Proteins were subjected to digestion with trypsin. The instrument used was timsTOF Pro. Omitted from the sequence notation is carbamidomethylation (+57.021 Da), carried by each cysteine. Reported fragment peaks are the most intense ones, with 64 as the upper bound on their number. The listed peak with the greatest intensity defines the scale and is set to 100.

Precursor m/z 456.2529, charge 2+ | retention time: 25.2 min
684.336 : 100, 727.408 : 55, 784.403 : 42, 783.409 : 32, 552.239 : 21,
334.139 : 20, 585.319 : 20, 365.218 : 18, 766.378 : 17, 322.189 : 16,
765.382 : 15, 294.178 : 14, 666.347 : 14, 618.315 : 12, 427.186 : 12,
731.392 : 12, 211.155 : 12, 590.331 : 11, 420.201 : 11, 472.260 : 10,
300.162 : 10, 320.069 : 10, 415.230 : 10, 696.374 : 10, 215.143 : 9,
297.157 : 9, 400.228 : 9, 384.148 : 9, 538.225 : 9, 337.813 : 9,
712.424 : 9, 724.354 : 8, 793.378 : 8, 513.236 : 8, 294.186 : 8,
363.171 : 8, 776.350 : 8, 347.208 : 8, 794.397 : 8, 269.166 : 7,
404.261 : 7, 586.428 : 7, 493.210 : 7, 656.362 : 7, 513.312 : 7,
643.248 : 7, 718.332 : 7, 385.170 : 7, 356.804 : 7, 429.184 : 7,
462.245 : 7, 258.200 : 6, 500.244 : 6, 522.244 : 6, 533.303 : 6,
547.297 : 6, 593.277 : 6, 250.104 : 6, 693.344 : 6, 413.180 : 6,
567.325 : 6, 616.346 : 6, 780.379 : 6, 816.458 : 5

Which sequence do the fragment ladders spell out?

Precursor: m/z 456.2529; charge: 2+; neutral mass: 910.491 Da.

y fragments, read from the C-terminus, starting with one water and one proton (19.018):
y2 294.178: +275.160 = tentatively F + K, order unknown
y3 365.218: +71.040 = A
y ion 684.336: +319.118 = an open gap
y ion 783.409: +99.073 = V
Subtracting the last y ion from MH+: 128.09 = K

Reading the b ions from the N-terminus, with a proton (1.007) as the start:
b ion 547.297: +546.290 = an open gap
b ion 618.315: +71.018 = A
b ion 765.382: +147.067 = F
Difference between MH+ less water and the last b ion: 128.11 = K

The steps fix KV[gap 319.118]AFK, where a mass stands for residues that they leave open.

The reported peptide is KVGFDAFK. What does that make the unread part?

319.118 = GFD (calculated 319.117)
The whole peptide comes to 910.491 Da, against 910.491 measured.

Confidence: good, 95%
Explained peaks: y2 294.178; internal FDA 334.139; y3-H2O 347.208; y3 365.218; b4-NH3 415.230; b5 547.297; a6 590.331; b6 618.315; y6 684.336; b7 765.382; y7-NH3 766.378; y7 783.409